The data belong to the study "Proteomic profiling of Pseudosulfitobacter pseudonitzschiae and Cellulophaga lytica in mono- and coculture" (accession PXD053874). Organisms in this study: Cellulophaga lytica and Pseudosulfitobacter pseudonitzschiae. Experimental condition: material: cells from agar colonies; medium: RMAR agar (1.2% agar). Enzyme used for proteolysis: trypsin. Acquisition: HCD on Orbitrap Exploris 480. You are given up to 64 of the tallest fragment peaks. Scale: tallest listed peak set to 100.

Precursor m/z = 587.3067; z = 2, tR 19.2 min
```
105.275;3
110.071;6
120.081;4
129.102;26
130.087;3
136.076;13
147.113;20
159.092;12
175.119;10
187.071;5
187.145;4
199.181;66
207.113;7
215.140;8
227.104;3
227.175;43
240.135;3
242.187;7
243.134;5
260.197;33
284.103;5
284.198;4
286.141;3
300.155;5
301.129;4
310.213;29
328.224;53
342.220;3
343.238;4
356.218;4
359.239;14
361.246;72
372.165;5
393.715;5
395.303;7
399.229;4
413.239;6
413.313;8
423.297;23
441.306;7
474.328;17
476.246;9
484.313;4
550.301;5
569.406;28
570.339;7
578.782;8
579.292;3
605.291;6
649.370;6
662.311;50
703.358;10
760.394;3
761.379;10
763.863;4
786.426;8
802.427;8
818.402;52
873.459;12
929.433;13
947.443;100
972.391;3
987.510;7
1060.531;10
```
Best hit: IIEGVGEDVSR 0.90
Mods: none; Molecular formula: C49H84N14O19; Theoretical neutral mass: 1172.6037 Da; Precursor mass error: -4.1 ppm; Bond coverage: 8 of 10; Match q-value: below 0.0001; Species: Cellulophaga lytica; Measured neutral mass: 1172.599 Da; Order not fixed by the main ion series: D8-S10
Fragment matches: 175.119 y1+ | 476.246 y4+ | 605.291 y5+ | 662.311 y6+ | 761.379 y7+ | 818.402 y8+ | 947.443 y9+ | 1060.531 y10+ | 227.175 b2+ | 356.218 b3+ | 413.239 b4+ | 929.433 y9-H2O+ | 199.181 a2+ | 328.224 a3+ | 187.071 internal EG | 215.140 internal IE-CO | 243.134 internal IE | 286.141 internal EGV | 300.155 internal IEG